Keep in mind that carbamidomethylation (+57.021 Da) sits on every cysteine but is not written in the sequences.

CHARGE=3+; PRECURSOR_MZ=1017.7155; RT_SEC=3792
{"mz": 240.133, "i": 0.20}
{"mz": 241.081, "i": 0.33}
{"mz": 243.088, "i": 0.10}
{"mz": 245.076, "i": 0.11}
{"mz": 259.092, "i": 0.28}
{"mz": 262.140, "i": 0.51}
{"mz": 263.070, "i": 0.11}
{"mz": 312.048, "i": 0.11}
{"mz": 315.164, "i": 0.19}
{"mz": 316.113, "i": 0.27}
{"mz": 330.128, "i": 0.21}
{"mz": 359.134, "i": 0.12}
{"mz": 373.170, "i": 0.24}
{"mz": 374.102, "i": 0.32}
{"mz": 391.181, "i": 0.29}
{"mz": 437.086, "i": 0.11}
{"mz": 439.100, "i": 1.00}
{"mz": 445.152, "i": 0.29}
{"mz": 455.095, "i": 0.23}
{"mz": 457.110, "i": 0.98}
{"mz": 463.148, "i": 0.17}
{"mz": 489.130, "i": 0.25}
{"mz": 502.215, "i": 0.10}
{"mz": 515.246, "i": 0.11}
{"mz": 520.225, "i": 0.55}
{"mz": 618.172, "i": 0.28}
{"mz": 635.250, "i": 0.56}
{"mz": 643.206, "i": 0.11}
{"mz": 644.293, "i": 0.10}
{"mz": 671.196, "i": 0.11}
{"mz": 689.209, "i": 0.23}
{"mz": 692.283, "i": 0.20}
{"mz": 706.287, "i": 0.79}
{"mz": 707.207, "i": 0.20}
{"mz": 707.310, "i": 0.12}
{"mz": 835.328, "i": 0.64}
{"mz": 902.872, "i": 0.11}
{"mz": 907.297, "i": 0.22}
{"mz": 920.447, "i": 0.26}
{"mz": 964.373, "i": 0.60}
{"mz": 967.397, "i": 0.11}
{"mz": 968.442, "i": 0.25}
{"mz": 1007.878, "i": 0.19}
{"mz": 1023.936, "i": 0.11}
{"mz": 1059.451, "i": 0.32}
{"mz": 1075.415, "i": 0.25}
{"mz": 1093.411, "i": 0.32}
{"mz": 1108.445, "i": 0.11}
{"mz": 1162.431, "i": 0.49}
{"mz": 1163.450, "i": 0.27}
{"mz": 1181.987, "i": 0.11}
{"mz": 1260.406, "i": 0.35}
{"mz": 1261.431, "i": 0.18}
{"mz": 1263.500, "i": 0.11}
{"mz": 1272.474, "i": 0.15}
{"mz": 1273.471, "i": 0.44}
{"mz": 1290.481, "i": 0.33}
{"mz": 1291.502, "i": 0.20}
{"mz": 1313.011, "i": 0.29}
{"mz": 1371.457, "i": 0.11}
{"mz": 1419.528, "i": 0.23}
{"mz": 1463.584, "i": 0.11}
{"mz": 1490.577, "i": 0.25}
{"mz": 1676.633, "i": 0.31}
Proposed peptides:
1. AEEDM(ox)DEAIEKGEAEQS(ph)EEEADEEDK	very strong
PTMs: oxidation on M5 and phosphorylation on S17; Precursor error: +0.5 ppm; Intensity explained: 60%; Bond coverage: 15 of 25; Stretches of unproven order: A1-E3, M5-D6, I9-E13, A14-Q16, D25-K26
Interpreted peaks:
int EE-H2O	241.08
int ED	245.08
int EE	259.09
y2	262.14
int DM(ox)	263.07
int EKG	315.16
int DEA	316.11
b3	330.13
y3-H2O	373.17
y3	391.18
b4	445.15
int M(ox)DEA	463.15
y4-H2O	502.22
y4	520.23
y5	635.25
b6-H2O	689.21
y6	706.29
b6	707.21
y7	835.33
y16-H3PO4++	902.87
b8	907.30
y8	964.37
y17-H3PO4++	967.40
y17-NH3++	1007.88
y18-H3PO4++	1023.94
y19-H3PO4++	1059.45
y9-H2O	1075.42
y9	1093.41
y19++	1108.45
y10-H3PO4	1162.43
y10	1260.41
y11-H3PO4	1290.48
y11-NH3	1371.46
y12-H3PO4	1419.53
b13	1463.58
y15-H3PO4	1676.63

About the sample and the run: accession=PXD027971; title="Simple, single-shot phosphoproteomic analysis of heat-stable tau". The study's record names Macaca mulatta and Rattus norvegicus. Sample conditions: material: dorsolateral prefrontal cortex; time: 28.6 years of age; age group: aged; extract: heat-stable fraction, TiO2 phosphopeptide enrichment. Digestion of the proteins employed trypsin. Mass spectrometer used: Q Exactive.